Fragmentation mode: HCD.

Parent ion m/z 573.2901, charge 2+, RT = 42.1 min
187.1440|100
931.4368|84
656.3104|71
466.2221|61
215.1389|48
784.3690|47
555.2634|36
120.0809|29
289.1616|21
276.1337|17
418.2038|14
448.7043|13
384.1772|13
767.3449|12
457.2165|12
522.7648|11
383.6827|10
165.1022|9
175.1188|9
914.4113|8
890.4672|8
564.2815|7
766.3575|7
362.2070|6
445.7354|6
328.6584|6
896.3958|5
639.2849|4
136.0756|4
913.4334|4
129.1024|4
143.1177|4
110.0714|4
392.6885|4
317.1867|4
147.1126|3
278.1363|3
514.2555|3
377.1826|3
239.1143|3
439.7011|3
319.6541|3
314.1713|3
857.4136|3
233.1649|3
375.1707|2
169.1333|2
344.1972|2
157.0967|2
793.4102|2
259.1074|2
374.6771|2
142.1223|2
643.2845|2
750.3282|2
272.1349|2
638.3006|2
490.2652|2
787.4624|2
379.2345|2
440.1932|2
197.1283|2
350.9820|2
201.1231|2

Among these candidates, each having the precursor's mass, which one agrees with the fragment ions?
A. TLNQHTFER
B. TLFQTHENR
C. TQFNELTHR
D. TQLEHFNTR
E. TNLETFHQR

B. Per candidate, the matched b and y ions number 5 for A, 16 for B, 3 for C, 2 for D and 2 for E.

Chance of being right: 99%
Peak assignments: 187.1440 -> a2, 931.4368 -> y7, 656.3104 -> y5, 466.2221 -> y7 2+, 215.1389 -> b2, 784.3690 -> y6, 555.2634 -> y4, 120.0809 -> imm(F), 289.1616 -> y2, 276.1337 -> internal FQ, 418.2038 -> y3, 384.1772 -> y6-NH3 2+, 767.3449 -> y6-NH3, 457.2165 -> y7-H2O 2+, 522.7648 -> y8 2+, 383.6827 -> y6-H2O 2+, 175.1188 -> y1, 914.4113 -> y7-NH3, 564.2815 -> precursor-H2O 2+, 766.3575 -> y6-H2O, 362.2070 -> b3, 328.6584 -> y5 2+, 639.2849 -> y5-NH3, 913.4334 -> y7-H2O, 110.0714 -> imm(H), 392.6885 -> y6 2+, 278.1363 -> y4 2+, 514.2555 -> y8-NH3 2+, 377.1826 -> internal FQT, 239.1143 -> internal TH, 319.6541 -> y5-H2O 2+, 857.4136 -> b7, 344.1972 -> b3-H2O, 272.1349 -> y2-NH3, 638.3006 -> y5-H2O, 490.2652 -> b4, 197.1283 -> b2-H2O